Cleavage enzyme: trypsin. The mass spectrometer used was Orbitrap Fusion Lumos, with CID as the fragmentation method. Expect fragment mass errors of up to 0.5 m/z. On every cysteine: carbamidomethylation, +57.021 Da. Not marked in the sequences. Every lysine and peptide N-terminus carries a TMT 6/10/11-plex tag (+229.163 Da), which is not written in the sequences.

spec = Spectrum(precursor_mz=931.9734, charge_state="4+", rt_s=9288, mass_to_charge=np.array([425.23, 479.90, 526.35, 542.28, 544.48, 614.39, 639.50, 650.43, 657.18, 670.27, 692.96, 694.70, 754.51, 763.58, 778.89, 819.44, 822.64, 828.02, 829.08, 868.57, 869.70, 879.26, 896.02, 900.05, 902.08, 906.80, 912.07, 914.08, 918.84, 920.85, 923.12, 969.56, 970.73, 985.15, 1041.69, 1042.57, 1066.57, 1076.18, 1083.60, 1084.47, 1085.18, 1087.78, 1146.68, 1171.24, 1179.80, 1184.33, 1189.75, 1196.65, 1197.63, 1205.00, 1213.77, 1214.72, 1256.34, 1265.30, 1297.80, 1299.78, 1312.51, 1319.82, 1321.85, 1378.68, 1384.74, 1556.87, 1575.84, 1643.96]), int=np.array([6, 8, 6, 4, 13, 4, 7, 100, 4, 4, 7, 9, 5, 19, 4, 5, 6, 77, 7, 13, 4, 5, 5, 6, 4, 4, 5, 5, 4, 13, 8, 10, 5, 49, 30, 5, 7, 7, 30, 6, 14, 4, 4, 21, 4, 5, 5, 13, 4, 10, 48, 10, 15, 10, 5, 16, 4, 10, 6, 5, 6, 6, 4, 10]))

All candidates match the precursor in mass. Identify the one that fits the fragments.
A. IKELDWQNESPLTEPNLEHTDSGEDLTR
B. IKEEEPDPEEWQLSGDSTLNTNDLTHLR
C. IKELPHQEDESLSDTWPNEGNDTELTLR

B
The b and y ion matches total 5 for A, 39 for B and 4 for C.

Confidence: high, 99%
Assignments:
425.23 → y3 +HLR
526.35 → y4 +T
639.50 → y5 +L
754.51 → y6 +D
868.57 → y7 +N
969.56 → y8 +T
1083.60 → y9 +N
1196.65 → y10 +L
1297.80 → y11 +T
1384.74 → y12 +S
692.96 → y12 2+
1556.87 → y14 +GD
778.89 → y14 2+
1643.96 → y15 +S
822.64 → y15 2+
879.26 → y16 2+ +L
1213.77 → y21 2+
1319.82 → y23 2+ +PD
923.12 → y24 3+ +E
479.90 → b4 2+
1087.78 → b5 +E
544.48 → b5 2+
1299.78 → b7 +PD
650.43 → b7 2+
763.58 → b9 2+ +PE
828.02 → b10 2+ +E
920.85 → b11 2+ +W
985.15 → b12 2+ +Q
1041.69 → b13 2+ +L
1085.18 → b14 2+ +S
1171.24 → b16 2+ +GD
1265.30 → b18 2+ +ST
1321.85 → b19 2+ +L
1066.57 → y9-NH3
1076.18 → b14-H2O 2+
1256.34 → b18-H2O 2+
869.70 → y7 isotope
970.73 → y8 isotope
1084.47 → y9 isotope
1197.63 → y10 isotope